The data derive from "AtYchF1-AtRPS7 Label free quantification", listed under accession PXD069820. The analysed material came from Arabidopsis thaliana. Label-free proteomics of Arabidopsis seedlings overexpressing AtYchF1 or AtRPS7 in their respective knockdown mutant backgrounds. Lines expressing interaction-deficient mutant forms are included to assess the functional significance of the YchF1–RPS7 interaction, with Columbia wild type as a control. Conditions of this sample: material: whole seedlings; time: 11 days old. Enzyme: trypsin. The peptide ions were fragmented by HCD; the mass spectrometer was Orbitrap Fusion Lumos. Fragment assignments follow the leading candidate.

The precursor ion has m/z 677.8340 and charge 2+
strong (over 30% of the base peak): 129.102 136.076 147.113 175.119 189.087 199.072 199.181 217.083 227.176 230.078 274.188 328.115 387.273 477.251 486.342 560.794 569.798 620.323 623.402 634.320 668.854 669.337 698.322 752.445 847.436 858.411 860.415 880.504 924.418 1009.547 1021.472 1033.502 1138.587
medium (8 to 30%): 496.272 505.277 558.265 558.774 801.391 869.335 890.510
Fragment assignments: 175.119 is y1, 274.188 is y2, 387.273 is y3, 486.342 is y4, 623.402 is y5, 752.445 is y6, 880.504 is y7, 1009.547 is y8, 505.277 is y8++, 1138.587 is y9, 569.798 is y9++, 620.323 is y10++, 217.083 is b2, 869.335 is b7, 496.272 is y8-H2O++, 560.794 is y9-H2O++, 199.072 is b2-H2O, 328.115 is b3-H2O, 189.087 is a2
Putative peptide: DTEEQEHVLVR
Confidence: near certain
Calculated mass: 1353.6525 Da; Mass error: +0.7 ppm; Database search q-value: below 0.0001; Precursor neutral mass: 1353.653 Da; Order not shown by the fragments: none